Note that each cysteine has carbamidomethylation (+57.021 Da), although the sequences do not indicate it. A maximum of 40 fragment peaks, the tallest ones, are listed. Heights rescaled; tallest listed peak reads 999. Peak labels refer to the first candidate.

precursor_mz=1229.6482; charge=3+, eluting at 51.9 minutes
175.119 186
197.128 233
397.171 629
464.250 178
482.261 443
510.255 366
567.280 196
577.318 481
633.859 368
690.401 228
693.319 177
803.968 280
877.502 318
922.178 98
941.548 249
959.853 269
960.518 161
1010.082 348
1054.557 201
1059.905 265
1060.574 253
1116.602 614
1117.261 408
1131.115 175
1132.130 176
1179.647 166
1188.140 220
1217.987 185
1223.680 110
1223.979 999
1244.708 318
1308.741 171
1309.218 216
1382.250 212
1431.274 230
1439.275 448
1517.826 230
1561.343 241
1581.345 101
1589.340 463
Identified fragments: 175.119 is y1 +R, 877.502 is y7, 577.318 is y9²⁺ +LY, 633.859 is y10²⁺ +I, 690.401 is y11²⁺ +L, 803.968 is y13²⁺ +NI, 941.548 is y15²⁺ +KF, 1010.082 is y16²⁺ +H, 1131.115 is y18²⁺ +NQ, 1188.140 is y19²⁺ +N, 1244.708 is y20²⁺ +L, 1308.741 is y21²⁺ +Q, 1382.250 is y22²⁺ +F, 1439.275 is y23²⁺ +N, 1589.340 is y27²⁺, 1116.602 is y29³⁺ +GI, 397.171 is b4, 510.255 is b5 +I, 567.280 is b6 +G, 1179.647 is y19-NH3²⁺, 693.319 is b8-H2O, 197.128 is a2, 482.261 is a5, 1223.979 is precursor-NH3³⁺
Proposed sequence: [-17.0265]-QIDGIGSGVNFQLNNQHKFNILILYSTTRKER [firm]
Mods: cyclisation to pyroglutamate on the N-terminus; Monoisotopic mass: 3685.9329 Da; Precursor mass error: -2.7 ppm; Matched intensity: 71%; Cleavages seen: 18 of 31; Order not shown by the fragments: Q1-D3, S7-V9, N15-Q16, K18-F19, N20-I21, L24-Y25, S26-E31

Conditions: The sample was prepared from Homo sapiens. Proteins were cut into peptides with trypsin. These are HCD spectra.